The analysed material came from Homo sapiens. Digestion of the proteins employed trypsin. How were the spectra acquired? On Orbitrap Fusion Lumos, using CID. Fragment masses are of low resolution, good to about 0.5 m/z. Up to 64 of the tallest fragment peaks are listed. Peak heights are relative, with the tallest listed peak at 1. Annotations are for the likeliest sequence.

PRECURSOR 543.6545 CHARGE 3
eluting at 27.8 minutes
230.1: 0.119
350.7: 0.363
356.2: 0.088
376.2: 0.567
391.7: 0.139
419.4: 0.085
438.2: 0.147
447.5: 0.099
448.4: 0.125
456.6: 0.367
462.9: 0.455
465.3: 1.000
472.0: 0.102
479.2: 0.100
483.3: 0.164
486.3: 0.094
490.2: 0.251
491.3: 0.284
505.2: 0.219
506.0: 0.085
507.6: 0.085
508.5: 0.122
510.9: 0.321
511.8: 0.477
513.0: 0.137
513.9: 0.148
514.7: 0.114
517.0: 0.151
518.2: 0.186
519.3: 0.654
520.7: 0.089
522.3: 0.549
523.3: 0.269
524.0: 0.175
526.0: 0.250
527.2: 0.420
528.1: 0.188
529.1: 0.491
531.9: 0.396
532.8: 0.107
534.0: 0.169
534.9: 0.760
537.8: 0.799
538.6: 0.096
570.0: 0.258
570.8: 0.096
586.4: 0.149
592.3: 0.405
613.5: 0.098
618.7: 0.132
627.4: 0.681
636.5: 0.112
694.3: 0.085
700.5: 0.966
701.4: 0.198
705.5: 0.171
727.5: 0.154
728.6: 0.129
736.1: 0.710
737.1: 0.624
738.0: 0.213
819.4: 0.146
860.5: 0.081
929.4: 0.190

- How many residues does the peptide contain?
  Length: 10 residues.

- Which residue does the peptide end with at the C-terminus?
  Lysine, K.

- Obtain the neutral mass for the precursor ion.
  The value is 1627.942 Da, the product of (m/z − 1.00728) and 3.

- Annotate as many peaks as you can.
  376.2 is y1+ | 491.3 is y2+ | 592.3 is y3+ | 705.5 is y4+ | 819.4 is y5+ | 517.0 is y7++ | 356.2 is b4++ | 462.9 is b6++ | 519.3 is b7++ | 570.0 is b8++ | 627.4 is b9++ | 483.3 is b2-NH3+ | 694.3 is b4-NH3+ | 537.8 is prec-H2O+++

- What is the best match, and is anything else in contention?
  1) [TMT6plex]-RNPNVNLTDK[TMT6plex]: 0.99

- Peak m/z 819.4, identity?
  m/z 819.4: y5+, the last 5 residues (NLTDK), charge 1+.

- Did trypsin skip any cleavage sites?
  1 found, after R1.

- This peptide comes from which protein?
  Kinase D-interacting substrate of 220 kDa (KIDINS220, Q9ULH0), residues 225 to 234.